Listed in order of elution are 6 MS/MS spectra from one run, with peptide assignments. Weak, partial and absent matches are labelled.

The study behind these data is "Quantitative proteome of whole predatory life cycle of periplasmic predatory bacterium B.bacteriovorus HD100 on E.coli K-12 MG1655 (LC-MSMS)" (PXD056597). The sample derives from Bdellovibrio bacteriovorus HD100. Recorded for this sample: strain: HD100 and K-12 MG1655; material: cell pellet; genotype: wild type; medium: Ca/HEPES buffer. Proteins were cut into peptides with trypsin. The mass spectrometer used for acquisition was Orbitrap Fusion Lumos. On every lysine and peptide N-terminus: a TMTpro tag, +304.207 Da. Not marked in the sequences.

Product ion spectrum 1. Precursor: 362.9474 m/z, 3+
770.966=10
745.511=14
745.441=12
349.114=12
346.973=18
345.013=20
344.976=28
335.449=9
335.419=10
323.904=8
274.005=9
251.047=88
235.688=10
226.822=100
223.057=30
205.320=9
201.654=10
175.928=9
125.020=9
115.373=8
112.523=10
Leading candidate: not identified

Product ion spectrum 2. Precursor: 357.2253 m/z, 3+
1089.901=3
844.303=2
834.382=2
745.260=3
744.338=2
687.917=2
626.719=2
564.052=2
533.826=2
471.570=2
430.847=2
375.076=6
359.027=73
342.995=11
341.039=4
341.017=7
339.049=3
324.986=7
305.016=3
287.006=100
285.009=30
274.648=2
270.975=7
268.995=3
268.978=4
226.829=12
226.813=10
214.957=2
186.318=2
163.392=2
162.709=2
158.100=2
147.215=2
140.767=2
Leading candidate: unknown

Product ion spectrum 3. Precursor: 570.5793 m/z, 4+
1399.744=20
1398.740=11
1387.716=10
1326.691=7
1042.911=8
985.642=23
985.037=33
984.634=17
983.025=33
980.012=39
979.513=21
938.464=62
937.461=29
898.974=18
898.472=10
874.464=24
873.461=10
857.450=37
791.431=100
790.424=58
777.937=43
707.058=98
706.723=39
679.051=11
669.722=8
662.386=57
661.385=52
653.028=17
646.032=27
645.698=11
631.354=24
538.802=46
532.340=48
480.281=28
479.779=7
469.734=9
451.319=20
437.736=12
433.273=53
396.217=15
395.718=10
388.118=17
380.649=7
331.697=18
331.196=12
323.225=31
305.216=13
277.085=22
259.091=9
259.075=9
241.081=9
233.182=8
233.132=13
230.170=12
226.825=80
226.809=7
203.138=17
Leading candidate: no reliable match

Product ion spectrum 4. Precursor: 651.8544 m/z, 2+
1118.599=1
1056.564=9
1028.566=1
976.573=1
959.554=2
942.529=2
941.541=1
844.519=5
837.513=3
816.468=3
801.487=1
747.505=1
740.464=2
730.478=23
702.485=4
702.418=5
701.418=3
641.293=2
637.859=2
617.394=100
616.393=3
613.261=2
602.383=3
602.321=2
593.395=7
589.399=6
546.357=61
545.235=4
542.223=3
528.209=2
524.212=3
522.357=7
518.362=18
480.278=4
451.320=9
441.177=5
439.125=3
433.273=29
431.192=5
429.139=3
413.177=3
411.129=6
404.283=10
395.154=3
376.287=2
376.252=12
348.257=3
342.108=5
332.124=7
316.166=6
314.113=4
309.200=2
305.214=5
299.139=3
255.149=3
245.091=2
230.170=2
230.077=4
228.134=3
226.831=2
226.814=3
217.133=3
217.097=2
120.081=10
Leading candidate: none found
Seems to contain ions of: VPTVDTSNPFAAK [z=3] - y1+ 451.320, y2+ 522.357, y3+ 593.395, b3+ 602.383, y4+ 740.464, y5+ 837.513, b8+ 1118.599

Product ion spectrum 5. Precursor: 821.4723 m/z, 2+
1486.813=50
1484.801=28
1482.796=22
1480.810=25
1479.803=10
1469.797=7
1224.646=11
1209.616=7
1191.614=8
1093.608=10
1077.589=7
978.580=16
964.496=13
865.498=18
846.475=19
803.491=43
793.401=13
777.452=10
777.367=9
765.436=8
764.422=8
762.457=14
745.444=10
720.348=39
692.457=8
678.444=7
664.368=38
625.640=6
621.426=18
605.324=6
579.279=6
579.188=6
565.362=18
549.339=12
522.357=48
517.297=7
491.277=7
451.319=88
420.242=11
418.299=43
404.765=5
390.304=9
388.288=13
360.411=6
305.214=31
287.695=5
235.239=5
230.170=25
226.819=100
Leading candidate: unidentified

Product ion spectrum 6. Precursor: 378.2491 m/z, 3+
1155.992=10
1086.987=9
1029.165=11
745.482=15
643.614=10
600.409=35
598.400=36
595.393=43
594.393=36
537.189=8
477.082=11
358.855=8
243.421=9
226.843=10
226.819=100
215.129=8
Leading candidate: unidentified